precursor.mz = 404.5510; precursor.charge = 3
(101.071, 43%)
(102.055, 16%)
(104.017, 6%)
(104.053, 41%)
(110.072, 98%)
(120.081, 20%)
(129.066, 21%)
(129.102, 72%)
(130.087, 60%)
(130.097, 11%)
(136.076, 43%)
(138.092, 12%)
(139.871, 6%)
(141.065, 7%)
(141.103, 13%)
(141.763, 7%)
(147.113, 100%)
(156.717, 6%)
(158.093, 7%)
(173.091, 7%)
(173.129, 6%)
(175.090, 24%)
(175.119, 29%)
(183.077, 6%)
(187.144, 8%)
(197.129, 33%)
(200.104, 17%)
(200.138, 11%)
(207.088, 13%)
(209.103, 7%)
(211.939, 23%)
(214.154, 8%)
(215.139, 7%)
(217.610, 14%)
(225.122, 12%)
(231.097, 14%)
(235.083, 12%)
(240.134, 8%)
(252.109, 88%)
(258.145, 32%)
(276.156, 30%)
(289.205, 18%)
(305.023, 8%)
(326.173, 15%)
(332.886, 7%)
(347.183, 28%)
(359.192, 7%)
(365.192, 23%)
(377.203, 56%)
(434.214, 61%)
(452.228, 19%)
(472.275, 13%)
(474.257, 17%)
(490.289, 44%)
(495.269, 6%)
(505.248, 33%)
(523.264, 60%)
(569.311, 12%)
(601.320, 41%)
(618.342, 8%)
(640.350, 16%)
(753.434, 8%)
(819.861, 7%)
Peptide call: HNLSAAQLTEK [99%]
Elemental formula: C51H86N16O18; Precursor mass error: +0.5 ppm; Explained intensity: 69%; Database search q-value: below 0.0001; Protein match: Phosphoenolpyruvate carboxykinase (ATP) (pckA, P54418); Location: 21-31; Protein's organism: Bacillus subtilis; Measured neutral mass: 1210.631 Da
Fragment assignments: imm. Q (101.071), imm. E (102.055), imm. H (110.072), y1-H2O (129.102), y1-NH3 (130.087), y1 (147.113), internal-LT-CO (187.144), internal-LT-H2O (197.129), internal-AQ (200.104), internal-LT (215.139), b4-H2O 2+ (217.610), internal-TE (231.097), b2-NH3 (235.083), b2 (252.109), y2-H2O (258.145), y2 (276.156), b3-H2O (347.183), y3-H2O (359.192), b3 (365.192), y3 (377.203), b4-H2O (434.214), b4 (452.228), y4-H2O (472.275), y4 (490.289), a5 (495.269), b5-H2O (505.248), b5 (523.264), y5-NH3 (601.320), y5 (618.342)

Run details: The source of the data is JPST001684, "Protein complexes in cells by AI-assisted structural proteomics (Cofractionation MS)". Taxonomy: Bacillus subtilis subsp. subtilis str. 168. Proteins were proteolysed with trypsin. The instrument used was Q Exactive.